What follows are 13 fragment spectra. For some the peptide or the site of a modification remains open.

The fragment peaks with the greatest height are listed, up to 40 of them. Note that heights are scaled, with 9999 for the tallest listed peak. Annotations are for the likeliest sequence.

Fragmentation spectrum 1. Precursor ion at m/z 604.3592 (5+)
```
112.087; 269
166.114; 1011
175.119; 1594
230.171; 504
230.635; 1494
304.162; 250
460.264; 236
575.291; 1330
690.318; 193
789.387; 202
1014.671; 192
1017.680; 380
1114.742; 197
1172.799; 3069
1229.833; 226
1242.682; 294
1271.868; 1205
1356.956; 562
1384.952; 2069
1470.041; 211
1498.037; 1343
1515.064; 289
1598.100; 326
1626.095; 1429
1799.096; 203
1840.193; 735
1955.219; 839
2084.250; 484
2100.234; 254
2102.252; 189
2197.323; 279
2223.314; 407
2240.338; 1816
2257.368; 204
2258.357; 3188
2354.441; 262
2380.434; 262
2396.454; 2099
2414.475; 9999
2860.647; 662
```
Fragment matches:
175.119	y1
166.114	y2²⁺
230.171	tag ion
112.087	imm(R-NH3)
460.264	b2
Possible peptides:
1) [TMT6plex]-TEEQVQ[Deamidated]K[TMT6plex]LQAILK[TMT6plex]PM[Oxidation]MLRR with an M+1 precursor: very low
2) [TMT6plex]-TEEQVQK[TMT6plex]LQ[Deamidated]AILK[TMT6plex]PM[Oxidation]MLRR with an M+1 precursor: very low
3) [TMT6plex]-VQK[TMT6plex]LSK[TMT6plex]NEVLMVNIGSLSTGGR: very low
4) [TMT6plex]-TEEQ[Deamidated]VQK[TMT6plex]LQAILK[TMT6plex]PM[Oxidation]MLRR with an M+1 precursor: very low

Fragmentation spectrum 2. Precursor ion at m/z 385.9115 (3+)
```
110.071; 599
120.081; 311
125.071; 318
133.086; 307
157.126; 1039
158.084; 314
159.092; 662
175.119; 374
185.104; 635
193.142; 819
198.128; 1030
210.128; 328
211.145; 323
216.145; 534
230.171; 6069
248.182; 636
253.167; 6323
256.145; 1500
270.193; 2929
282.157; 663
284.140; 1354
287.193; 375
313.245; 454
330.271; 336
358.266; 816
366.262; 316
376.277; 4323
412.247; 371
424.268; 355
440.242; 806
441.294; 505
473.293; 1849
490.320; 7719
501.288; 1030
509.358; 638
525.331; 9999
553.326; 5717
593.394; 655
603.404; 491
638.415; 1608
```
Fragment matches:
525.331	a4
490.320	y2
253.167	b2-NH3
230.171	tag ion
553.326	b4
376.277	y1
270.193	b2
473.293	y2-NH3
256.145	internal-PW-CO
284.140	internal-PW
358.266	y1-H2O
440.242	internal-RPW
159.092	imm(W)
603.404	y3
175.119	b3-H2O²⁺
Possible peptides:
1) IRPWINK[TMT6plex]: fairly high
Modified residues: a TMT 6/10/11-plex tag on K7
Monoisotopic mass: 1154.7127 Da
Precursor mass error: -0.0 ppm
Intensity explained: 78%
Taxon: Homo sapiens
Order not shown by the fragments: I1-R2, P3-W4

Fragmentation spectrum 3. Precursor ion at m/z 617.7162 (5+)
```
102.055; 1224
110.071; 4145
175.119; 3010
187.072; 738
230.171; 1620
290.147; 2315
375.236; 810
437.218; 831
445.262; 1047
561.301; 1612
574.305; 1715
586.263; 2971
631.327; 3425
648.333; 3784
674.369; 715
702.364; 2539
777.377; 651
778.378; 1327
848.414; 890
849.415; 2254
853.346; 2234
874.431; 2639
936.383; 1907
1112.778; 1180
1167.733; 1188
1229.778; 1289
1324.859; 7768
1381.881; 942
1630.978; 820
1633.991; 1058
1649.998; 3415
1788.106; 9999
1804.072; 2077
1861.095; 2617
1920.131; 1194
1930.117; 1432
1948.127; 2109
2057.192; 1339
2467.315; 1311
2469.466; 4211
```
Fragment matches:
1324.859	b6
110.071	imm(H)
1649.998	b11
175.119	y1
1861.095	b14
290.147	y2
853.346	y8
1948.127	b15
1804.072	b13
936.383	y9-CH4SO
230.171	tag ion
1930.117	b15-H2O
1920.131	a15
1112.778	b4
1381.881	b7
Possible peptides:
1) [TMT6plex]-K[TMT6plex]APK[TMT6plex]PDGPGGGPGGSHM[Oxidation]GGNYGDDR: medium
2) [TMT6plex]-K[TMT6plex]APK[TMT6plex]PDGPGGGP[Oxidation]GGSHMGGNYGDDR: very low
Taxon: Homo sapiens

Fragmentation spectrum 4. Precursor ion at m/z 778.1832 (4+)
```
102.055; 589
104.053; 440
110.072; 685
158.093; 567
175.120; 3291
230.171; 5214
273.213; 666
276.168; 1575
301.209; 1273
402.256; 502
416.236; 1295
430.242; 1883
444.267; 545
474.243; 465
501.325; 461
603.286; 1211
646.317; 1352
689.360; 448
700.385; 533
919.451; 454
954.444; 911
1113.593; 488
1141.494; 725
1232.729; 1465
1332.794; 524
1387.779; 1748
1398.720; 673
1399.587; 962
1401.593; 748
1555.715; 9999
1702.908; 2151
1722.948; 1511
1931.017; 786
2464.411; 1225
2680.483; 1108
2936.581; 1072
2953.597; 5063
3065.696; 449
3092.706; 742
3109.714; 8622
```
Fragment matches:
3109.714	parent
230.171	tag ion
175.120	y1
430.242	y4
1387.779	y11
1722.948	b12
646.317	y6
301.209	b1
2464.411	b17
2680.483	b19
273.213	a1
102.055	imm(E)
158.093	y1-NH3
1332.794	b9
402.256	b2
501.325	b3
Possible peptides:
1) [TMT6plex]-ATVASSTQK[TMT6plex]FQDLGVK[TMT6plex]N[Deamidated]SEPSAR: fairly high
Modified residues: a TMT 6/10/11-plex tag on the N-terminus, a TMT 6/10/11-plex tag on K9, a TMT 6/10/11-plex tag on K16 and deamidation on N17
Monoisotopic mass: 3108.7024 Da
Precursor mass error: +0.4 ppm
Intensity explained: 47%
Taxon: Homo sapiens
Order not shown by the fragments: A4-K9, F10-D12, L13-N17, S18-E19, P20-A22

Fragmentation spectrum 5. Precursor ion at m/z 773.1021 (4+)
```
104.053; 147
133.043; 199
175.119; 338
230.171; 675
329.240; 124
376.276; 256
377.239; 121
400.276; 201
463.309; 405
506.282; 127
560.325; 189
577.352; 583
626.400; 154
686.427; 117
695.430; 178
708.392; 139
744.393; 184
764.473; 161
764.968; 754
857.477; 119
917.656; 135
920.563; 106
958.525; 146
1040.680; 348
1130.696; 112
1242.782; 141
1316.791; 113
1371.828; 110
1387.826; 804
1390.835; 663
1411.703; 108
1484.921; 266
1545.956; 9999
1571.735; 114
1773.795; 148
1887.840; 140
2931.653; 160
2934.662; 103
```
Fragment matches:
230.171	tag ion
400.276	b2
133.043	imm(C(cam))
744.393	b5
104.053	imm(M)
958.525	b7
708.392	y4
329.240	b1
857.477	b6
1571.735	b12
1411.703	b11
Possible peptides:
1) [TMT6plex]-VAPSC[Carbamidomethyl]LTC[Carbamidomethyl]VGHC[Carbamidomethyl]SNGGSC[Carbamidomethyl]TM[Oxidation]NSK[TMT6plex]M: fairly high
Modified residues: a TMT 6/10/11-plex tag on the N-terminus, carbamidomethylation on C5, carbamidomethylation on C8, carbamidomethylation on C12, carbamidomethylation on C18, oxidation on M20 and a TMT 6/10/11-plex tag on K23
Monoisotopic mass: 3088.3733 Da
Precursor mass error: +1.9 ppm
Intensity explained: 11%
Taxon: Homo sapiens
Order not shown by the fragments: P3-C5, C8-H11, S13-M20, N21-M24

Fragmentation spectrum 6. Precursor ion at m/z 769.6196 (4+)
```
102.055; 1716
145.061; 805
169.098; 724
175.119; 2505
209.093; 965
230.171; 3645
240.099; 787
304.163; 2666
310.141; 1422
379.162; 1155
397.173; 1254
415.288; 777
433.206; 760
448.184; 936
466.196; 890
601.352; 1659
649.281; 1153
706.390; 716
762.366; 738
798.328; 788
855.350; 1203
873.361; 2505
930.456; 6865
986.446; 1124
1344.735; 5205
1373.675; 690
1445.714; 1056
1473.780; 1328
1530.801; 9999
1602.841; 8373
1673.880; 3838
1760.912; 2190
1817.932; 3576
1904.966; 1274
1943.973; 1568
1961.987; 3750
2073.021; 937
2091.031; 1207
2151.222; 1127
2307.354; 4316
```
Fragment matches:
1530.801	y12
930.456	y8
1344.735	y10
230.171	tag ion
304.163	y2
175.119	y1
873.361	b9
102.055	a1
601.352	internal-GEGK[TMT6plex]
1943.973	y18-NH3
310.141	b3-H2O
1473.780	y11
397.173	b4-H2O
855.350	b9-H2O
649.281	y5
986.446	b10
209.093	b2-H2O
145.061	internal-GS
798.328	b8-H2O
415.288	internal-GK[TMT6plex]
433.206	y3
762.366	y6
169.098	internal-PA
Possible peptides:
1) EPTSSEQGGLEGSGSAAGEGK[TMT6plex]PALSEEER: fairly high
Modified residues: a TMT 6/10/11-plex tag on K21
Monoisotopic mass: 3074.4479 Da
Precursor mass error: +0.5 ppm
Intensity explained: 58%
Taxon: Homo sapiens
Order not shown by the fragments: E1-G9, E11-A17, G20-K21, P22-A23, S25-E26

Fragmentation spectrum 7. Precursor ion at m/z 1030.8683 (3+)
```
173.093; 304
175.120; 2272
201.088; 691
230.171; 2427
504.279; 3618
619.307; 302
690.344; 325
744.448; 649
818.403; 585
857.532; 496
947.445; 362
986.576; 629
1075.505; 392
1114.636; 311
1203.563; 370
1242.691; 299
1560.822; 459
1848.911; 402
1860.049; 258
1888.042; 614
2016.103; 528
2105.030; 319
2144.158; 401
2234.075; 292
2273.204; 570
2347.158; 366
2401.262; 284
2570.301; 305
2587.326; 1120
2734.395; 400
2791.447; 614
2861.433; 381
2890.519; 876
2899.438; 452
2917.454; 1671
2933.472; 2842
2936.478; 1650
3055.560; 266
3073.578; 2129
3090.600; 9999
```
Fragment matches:
3090.600	parent
504.279	y4
230.171	tag ion
175.120	y1
2587.326	b18
2890.519	y20
201.088	b2
744.448	b5
986.576	b7
1888.042	b12
2791.447	y19
818.403	y7
2273.204	b15
2016.103	b13
857.532	b6
1560.822	y11
2899.438	b21-NH3
1848.911	y13
2144.158	b14
1075.505	y9
1203.563	y10
2347.158	y17
947.445	y8
690.344	y6
2105.030	y15
1114.636	b8
2570.301	b18-NH3
173.093	a2
619.307	y5
1242.691	b9
2234.075	y16
2401.262	b16
1860.049	a12
Possible peptides:
1) AEVSK[TMT6plex]LEQQC[Carbamidomethyl]QK[TMT6plex]QQEQADSLER: high
Modified residues: a TMT 6/10/11-plex tag on K5, carbamidomethylation on C10 and a TMT 6/10/11-plex tag on K12
Monoisotopic mass: 3089.5817 Da
Precursor mass error: +0.4 ppm
Intensity explained: 77%
Taxon: Homo sapiens
Order not shown by the fragments: A1-E2, S4-K5, C10-Q11, S19-E21

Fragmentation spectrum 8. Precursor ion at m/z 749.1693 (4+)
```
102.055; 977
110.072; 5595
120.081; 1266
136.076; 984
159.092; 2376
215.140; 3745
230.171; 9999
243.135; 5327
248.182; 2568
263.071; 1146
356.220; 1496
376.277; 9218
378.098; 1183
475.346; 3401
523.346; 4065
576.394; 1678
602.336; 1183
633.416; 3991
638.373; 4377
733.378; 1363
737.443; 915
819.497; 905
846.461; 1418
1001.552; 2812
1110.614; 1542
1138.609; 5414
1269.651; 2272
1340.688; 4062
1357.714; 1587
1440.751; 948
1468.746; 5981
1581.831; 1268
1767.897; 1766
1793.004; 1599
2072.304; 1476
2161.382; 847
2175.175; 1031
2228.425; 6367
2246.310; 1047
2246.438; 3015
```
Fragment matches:
230.171	tag ion
376.277	y1
243.135	b2
633.416	y4
215.140	a2
475.346	y2
159.092	imm(W)
576.394	y3
1793.004	y11
356.220	b3
733.378	internal-MEK[TMT6plex]D
602.336	internal-EK[TMT6plex]D
2175.175	b14
102.055	imm(E)
819.497	y5
Possible peptides:
1) LELMEK[TMT6plex]DLC[Carbamidomethyl]VK[TMT6plex]GWNWGTVK[TMT6plex]: fairly high
Modified residues: a TMT 6/10/11-plex tag on K6, carbamidomethylation on C9, a TMT 6/10/11-plex tag on K11 and a TMT 6/10/11-plex tag on K19
Monoisotopic mass: 2992.6487 Da
Precursor mass error: -0.2 ppm
Intensity explained: 43%
Taxon: Homo sapiens
Order not shown by the fragments: L1-E2, M4-L8, C9-N14

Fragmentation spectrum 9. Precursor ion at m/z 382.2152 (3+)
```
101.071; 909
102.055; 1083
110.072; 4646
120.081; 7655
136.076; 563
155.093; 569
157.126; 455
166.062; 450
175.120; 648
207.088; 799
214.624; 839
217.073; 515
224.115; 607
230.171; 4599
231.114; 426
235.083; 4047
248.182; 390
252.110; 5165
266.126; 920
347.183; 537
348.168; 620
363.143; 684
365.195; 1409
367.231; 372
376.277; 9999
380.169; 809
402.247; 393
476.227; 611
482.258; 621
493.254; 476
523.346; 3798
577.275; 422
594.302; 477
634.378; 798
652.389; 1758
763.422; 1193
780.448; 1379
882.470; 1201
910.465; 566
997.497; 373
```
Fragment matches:
376.277	y1
120.081	imm(F)
252.110	internal-NH
110.072	imm(H)
230.171	tag ion
523.346	y2
652.389	y3
365.195	b3
780.448	y4
763.422	y4-NH3
102.055	imm(E)
266.126	internal-HQ
101.071	imm(Q)
380.169	internal-NHQ
634.378	y3-H2O
348.168	b3-NH3
476.227	b4-NH3
224.115	internal-NH-CO
347.183	b3-H2O
493.254	b4
Possible peptides:
1) LNHQEFK[TMT6plex]: high
Modified residues: a TMT 6/10/11-plex tag on K7
Monoisotopic mass: 1143.6239 Da
Precursor mass error: -0.2 ppm
Intensity explained: 77%
Taxon: Homo sapiens
Order not shown by the fragments: L1-H3

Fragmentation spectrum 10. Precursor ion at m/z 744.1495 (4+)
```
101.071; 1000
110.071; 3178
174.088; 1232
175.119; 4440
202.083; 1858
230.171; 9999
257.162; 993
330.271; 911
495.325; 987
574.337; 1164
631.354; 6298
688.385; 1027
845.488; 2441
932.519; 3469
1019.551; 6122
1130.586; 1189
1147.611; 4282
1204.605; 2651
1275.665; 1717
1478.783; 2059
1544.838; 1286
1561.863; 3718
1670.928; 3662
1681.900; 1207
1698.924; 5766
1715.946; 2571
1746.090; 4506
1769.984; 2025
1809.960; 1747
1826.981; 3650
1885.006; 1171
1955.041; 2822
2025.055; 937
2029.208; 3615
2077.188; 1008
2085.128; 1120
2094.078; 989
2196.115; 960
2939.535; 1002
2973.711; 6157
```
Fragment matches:
230.171	tag ion
631.354	y6
1019.551	y10
1698.924	b11
175.119	y1
1147.611	y11
1561.863	b10
1670.928	a11
1826.981	b12
932.519	y9
110.071	imm(H)
1955.041	b13
1204.605	b9
845.488	y8
1769.984	y14
202.083	b2
1809.960	b12-NH3
1275.665	y12
1544.838	b10-NH3
174.088	a2
1681.900	b11-NH3
1130.586	y11-NH3
1885.006	y15
574.337	y5
2085.128	y17
688.385	b4
101.071	imm(Q)
257.162	y2-NH3
495.325	internal-K[TMT6plex]H
2025.055	b14-NH3
Possible peptides:
1) NSEK[TMT6plex]SNSLDK[TMT6plex]HQQSSTLGNSVVR: high
Modified residues: a TMT 6/10/11-plex tag on K4 and a TMT 6/10/11-plex tag on K10
Monoisotopic mass: 2972.5681 Da
Precursor mass error: +0.3 ppm
Intensity explained: 78%
Taxon: Homo sapiens
Order not shown by the fragments: N1-S2, E3-K4, S5-N6, S7-L8, T16-L17, N19-V22

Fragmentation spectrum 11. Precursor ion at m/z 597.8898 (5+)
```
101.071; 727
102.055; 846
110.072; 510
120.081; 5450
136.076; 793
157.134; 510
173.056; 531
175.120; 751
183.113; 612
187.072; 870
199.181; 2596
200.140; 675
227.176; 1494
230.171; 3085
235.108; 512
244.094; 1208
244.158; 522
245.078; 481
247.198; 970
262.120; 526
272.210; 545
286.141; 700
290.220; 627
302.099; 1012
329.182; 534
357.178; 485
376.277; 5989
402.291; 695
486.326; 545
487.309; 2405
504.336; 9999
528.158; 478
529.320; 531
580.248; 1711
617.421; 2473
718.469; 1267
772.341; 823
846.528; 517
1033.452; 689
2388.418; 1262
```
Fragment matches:
504.336	y2
376.277	y1
120.081	imm(F)
230.171	tag ion
199.181	a2
617.421	y3
487.309	y2-NH3
227.176	b2
718.469	y4
244.094	internal-GDA
302.099	internal-EDG
187.072	internal-GE
102.055	imm(E)
772.341	b7
101.071	imm(Q)
286.141	internal-LGD
1033.452	b9
486.326	y2-H2O
173.056	internal-DG
262.120	internal-FN
244.158	y2-NH3²⁺
846.528	y5
357.178	internal-LGDA
245.078	internal-ED
Possible peptides:
1) LLEDGEDFNLGDALDSSNSM[Oxidation]QTIQK[TMT6plex]: fairly high
Modified residues: oxidation on M20 and a TMT 6/10/11-plex tag on K25
Monoisotopic mass: 2984.4124 Da
Precursor mass error: +0.1 ppm
Intensity explained: 79%
Taxon: Homo sapiens
Order not shown by the fragments: E3-D7, F8-N9, L10-M20

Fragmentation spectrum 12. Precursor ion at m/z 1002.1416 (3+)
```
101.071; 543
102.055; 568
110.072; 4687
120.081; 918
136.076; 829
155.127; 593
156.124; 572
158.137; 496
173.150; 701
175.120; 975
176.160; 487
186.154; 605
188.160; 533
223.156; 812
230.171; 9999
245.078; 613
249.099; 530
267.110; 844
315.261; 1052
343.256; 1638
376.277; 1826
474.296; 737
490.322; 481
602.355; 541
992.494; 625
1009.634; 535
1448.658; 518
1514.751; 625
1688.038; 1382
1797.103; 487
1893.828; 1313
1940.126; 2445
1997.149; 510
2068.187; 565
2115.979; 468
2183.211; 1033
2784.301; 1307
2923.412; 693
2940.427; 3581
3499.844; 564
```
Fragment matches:
230.171	tag ion
376.277	y1
343.256	b1
1893.828	b16
315.261	a1
120.081	imm(F)
136.076	imm(Y)
474.296	b2
992.494	b7
102.055	imm(E)
101.071	imm(Q)
602.355	b3
1448.658	b11
Possible peptides:
1) [TMT6plex]-IMQSSSEVGYDAMAGDFVNM[Oxidation]VEK[TMT6plex] with a sodium ion in place of a proton (+21.982 Da); the site is not settled: low

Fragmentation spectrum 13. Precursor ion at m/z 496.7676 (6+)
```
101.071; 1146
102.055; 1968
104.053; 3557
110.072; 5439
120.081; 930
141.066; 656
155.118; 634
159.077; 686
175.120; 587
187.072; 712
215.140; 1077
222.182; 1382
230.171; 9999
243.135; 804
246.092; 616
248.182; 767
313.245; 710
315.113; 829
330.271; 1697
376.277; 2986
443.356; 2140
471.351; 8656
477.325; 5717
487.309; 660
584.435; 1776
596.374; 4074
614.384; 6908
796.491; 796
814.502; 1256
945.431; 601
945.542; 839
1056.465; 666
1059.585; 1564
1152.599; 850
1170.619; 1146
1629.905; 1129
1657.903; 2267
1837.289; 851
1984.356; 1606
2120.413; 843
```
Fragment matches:
230.171	tag ion
471.351	b2
614.384	y3
477.325	y2
110.072	imm(H)
596.374	y3-H2O
104.053	imm(M)
376.277	y1
1657.903	b13
443.356	a2
102.055	imm(E)
584.435	b3
330.271	a1
1059.585	y7
814.502	y5
101.071	imm(Q)
1170.619	y8-NH3
1629.905	a13
215.140	internal-LE-CO
945.542	y6
243.135	internal-LE
796.491	y5-H2O
187.072	internal-EG
159.077	internal-EG-CO
246.092	internal-NM
Possible peptides:
1) K[TMT6plex]LLEGEESRLESGMQNMSIHTK[TMT6plex]: medium
2) [TMT6plex]-KLLEGEESRLESGMQNMSIHTK[TMT6plex]: very low
Taxon: Homo sapiens

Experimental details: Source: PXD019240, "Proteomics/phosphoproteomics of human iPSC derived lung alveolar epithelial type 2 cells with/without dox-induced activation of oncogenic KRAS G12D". This one is from Homo sapiens. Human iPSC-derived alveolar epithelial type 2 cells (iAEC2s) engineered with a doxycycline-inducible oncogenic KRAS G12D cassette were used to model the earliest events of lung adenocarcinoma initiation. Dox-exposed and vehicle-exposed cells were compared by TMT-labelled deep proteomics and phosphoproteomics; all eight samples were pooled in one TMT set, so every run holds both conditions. The digest was prepared with trypsin. The instrument was Q Exactive HF-X. Charge deconvolution was applied to those fragments whose charge was readable.